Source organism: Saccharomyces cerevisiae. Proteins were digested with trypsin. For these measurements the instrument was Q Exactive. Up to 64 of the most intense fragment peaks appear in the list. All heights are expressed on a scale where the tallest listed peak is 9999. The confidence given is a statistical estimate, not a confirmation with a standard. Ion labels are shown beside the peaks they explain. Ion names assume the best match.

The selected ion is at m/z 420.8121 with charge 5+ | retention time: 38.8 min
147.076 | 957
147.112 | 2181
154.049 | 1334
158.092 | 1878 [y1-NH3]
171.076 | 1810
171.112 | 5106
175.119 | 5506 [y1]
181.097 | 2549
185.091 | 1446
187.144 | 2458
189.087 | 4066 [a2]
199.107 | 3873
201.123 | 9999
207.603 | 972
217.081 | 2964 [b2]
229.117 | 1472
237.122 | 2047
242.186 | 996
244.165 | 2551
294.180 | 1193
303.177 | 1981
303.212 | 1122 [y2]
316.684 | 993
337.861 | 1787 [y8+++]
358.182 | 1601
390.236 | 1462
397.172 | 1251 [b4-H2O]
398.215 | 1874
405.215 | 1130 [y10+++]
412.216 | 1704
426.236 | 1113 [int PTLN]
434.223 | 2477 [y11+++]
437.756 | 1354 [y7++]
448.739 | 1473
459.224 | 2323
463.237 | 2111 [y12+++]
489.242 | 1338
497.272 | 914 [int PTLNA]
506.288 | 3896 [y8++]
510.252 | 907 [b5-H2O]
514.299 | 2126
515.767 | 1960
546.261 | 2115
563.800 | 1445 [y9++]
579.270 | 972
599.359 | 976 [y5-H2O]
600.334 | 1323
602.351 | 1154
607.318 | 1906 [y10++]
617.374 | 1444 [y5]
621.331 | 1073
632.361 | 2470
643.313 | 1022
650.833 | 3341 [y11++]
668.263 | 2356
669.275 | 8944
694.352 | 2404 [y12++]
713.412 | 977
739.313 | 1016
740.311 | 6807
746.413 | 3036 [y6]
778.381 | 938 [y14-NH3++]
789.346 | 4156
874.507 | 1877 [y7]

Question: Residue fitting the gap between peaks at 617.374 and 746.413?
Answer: It works out to 129.039, which fits glutamate (E) (residue mass 129.043).

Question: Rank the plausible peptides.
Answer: SEPTLNASSSDHKENSLKR, probability 0.99